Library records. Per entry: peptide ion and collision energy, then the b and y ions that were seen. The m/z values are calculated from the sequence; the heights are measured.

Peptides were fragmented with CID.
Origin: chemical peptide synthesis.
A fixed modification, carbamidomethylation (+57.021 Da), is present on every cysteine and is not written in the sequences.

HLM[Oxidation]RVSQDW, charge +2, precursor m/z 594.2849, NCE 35
205.097   1% "y1+"
251.150   17% "b2+"
320.124   5% "y2+"
327.181   1% "b5++"
398.186   2% "b3+"
434.727   11% "b7++"
448.183   10% "y3+"
469.213   7% "y7++"
492.240   100% "b8++"
525.755   17% "y8++"
535.215   17% "y4+"
554.287   12% "b4+"
634.283   5% "y5+"
653.355   7% "b5+"
740.387   11% "b6+"
790.384   4% "y6+"
868.446   9% "b7+"
937.420   23% "y7+"
983.473   5% "b8+"
1050.504   8% "y8+"

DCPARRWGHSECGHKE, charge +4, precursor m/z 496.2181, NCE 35
148.060   11% "y1+"
207.111   1% "y3++"
235.622   3% "y4++"
252.791   1% "b6+++"
253.775   1% "y6+++"
276.065   17% "b2+"
276.155   17% "y2+"
282.785   1% "y7+++"
314.817   2% "b7+++"
315.637   19% "y5++"
328.471   1% "y8+++"
333.824   1% "b8+++"
347.479   4% "y9+++"
373.118   2% "b3+"
378.682   3% "b6++"
379.510   8% "b9+++"
380.158   5% "y6++"
408.521   14% "b10+++"
409.505   4% "y10+++"
413.214   15% "y3+"
423.674   28% "y7++"
451.535   45% "b11+++"
470.236   20% "y4+"
492.204   1% "y8++"
500.233   1% "b8++"
504.879   3% "b12+++"
520.714   14% "y9++"
537.252   3% "y13+++"
568.762   70% "b9++"
612.271   100% "b15+++"
612.278   100% "b10++"
622.946   9% "y15+++"
630.266   28% "y5+"
676.799   23% "b11++"
691.805   1% "y11++"
756.815   1% "b12++"
759.309   1% "y6+"
785.325   12% "b13++"
805.374   1% "y13++"
846.341   3% "y7+"
853.855   4% "b14++"
853.900   4% "y14++"
942.436   1% "b7+"
999.458   1% "b8+"

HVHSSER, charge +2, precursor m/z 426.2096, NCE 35
175.119   5% "y1+"
231.116   1% "b4++"
237.135   44% "b2+"
304.162   1% "y2+"
308.146   3% "y5++"
357.680   16% "y6++"
374.194   2% "b3+"
391.194   5% "y3+"
461.226   2% "b4+"
478.226   12% "y4+"
548.258   2% "b5+"
615.284   100% "y5+"
677.300   5% "b6+"
714.353   10% "y6+"

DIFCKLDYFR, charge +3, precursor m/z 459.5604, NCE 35
175.119   1% "y1+"
229.118   11% "b2+"
243.129   1% "y3++"
300.642   1% "y4++"
322.187   1% "y2+"
332.660   1% "b5++"
357.184   1% "y5++"
376.187   2% "b3+"
389.202   1% "b6++"
421.232   1% "y6++"
446.715   2% "b7++"
485.251   2% "y3+"
501.247   7% "y7++"
528.247   1% "b8++"
536.217   1% "b4+"
574.781   100% "y8++"
600.278   3% "y4+"
631.324   1% "y9++"
664.312   1% "b5+"
713.362   1% "y5+"
777.396   1% "b6+"
841.457   1% "y6+"
892.423   1% "b7+"
1001.487   1% "y7+"
1055.487   1% "b8+"

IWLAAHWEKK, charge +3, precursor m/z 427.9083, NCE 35
138.108   1% "y2++"
147.113   1% "y1+"
275.208   4% "y2+"
300.171   30% "b2+"
346.698   1% "b6++"
364.198   1% "y5++"
399.716   4% "y6++"
404.250   1% "y3+"
413.255   2% "b3+"
435.235   6% "y7++"
439.737   1% "b7++"
484.292   1% "b4+"
491.777   100% "y8++"
504.259   2% "b8++"
555.329   1% "b5+"
568.306   1% "b9++"
584.817   57% "y9++"
590.330   2% "y4+"
692.388   1% "b6+"
727.389   1% "y5+"
798.426   1% "y6+"
869.463   1% "y7+"
878.467   1% "b7+"
982.547   1% "y8+"
1007.510   1% "b8+"

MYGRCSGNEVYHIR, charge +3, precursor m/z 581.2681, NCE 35
175.119   5% "y1+"
213.135   5% "y3++"
288.203   12% "y2+"
294.666   18% "y4++"
295.111   18% "b2+"
334.636   1% "b5++"
344.200   8% "y5++"
352.133   2% "b3+"
378.152   1% "b6++"
406.663   1% "b7++"
408.722   5% "y6++"
425.262   38% "y3+"
463.684   6% "b8++"
465.743   5% "y7++"
494.254   3% "y8++"
508.234   3% "b4+"
528.205   41% "b9++"
537.770   12% "y9++"
577.740   1% "b10++"
588.325   96% "y4+"
617.785   2% "y10++"
659.271   5% "b11++"
668.264   2% "b5+"
687.394   43% "y5+"
695.836   3% "y11++"
724.347   100% "y12++"
727.801   19% "b12++"
755.296   8% "b6+"
784.343   10% "b13++"
805.878   85% "y13++"
812.318   9% "b7+"
816.436   12% "y6+"
926.361   6% "b8+"
930.479   2% "y7+"
987.501   2% "y8+"
1055.403   13% "b9+"
1074.533   1% "y9+"
1154.472   6% "b10+"
1317.535   2% "b11+"
1454.594   1% "b12+"

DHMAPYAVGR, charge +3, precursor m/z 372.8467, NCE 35
116.574   1% "y2++"
127.050   1% "b2++"
166.108   12% "y3++"
175.119   3% "y1+"
201.627   17% "y4++"
228.089   1% "b4++"
232.140   49% "y2+"
253.093   1% "b2+"
276.615   11% "b5++"
283.158   1% "y5++"
331.209   71% "y3+"
358.147   62% "b6++"
367.203   2% "y7++"
393.666   100% "b7++"
402.246   61% "y4+"
432.723   1% "y8++"
443.200   22% "b8++"
455.171   7% "b4+"
471.711   1% "b9++"
501.253   11% "y9++"
552.224   8% "b5+"
565.309   5% "y5+"
662.362   1% "y6+"
715.287   18% "b6+"
786.324   17% "b7+"
885.392   1% "b8+"

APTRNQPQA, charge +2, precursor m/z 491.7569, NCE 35
169.097   4% "b2+"
218.114   4% "y2+"
315.166   75% "y3+"
334.677   1% "b6++"
383.204   13% "b7++"
407.712   8% "y7++"
426.246   5% "b4+"
447.233   100% "b8++"
456.238   20% "y8++"
540.289   6% "b5+"
668.347   92% "b6+"
713.369   3% "y6+"
765.400   3% "b7+"
814.417   6% "y7+"

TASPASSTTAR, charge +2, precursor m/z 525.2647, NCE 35
173.092   11% "b2+"
175.119   10% "y1+"
246.156   30% "y2+"
260.124   12% "b3+"
347.180   3% "y7++"
347.204   3% "y3+"
357.177   6% "b4+"
395.706   100% "y8++"
439.222   89% "y9++"
448.251   17% "y4+"
474.741   16% "y10++"
515.246   38% "b6+"
535.283   9% "y5+"
602.278   3% "b7+"
622.315   27% "y6+"
693.353   9% "y7+"
703.326   6% "b8+"
790.405   61% "y8+"
875.411   3% "b10+"
877.437   22% "y9+"

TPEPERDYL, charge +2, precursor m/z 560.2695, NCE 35
199.108   14% "b2+"
295.165   3% "y2+"
328.150   24% "b3+"
396.698   5% "y6++"
410.192   1% "y3+"
413.190   8% "b7++"
425.203   1% "b4+"
461.219   3% "y7++"
494.722   35% "b8++"
509.746   54% "y8++"
554.246   1% "b5+"
566.293   3% "y4+"
695.336   2% "y5+"
710.347   2% "b6+"
792.389   100% "y6+"
825.374   5% "b7+"
921.431   23% "y7+"
988.437   5% "b8+"
1018.484   2% "y8+"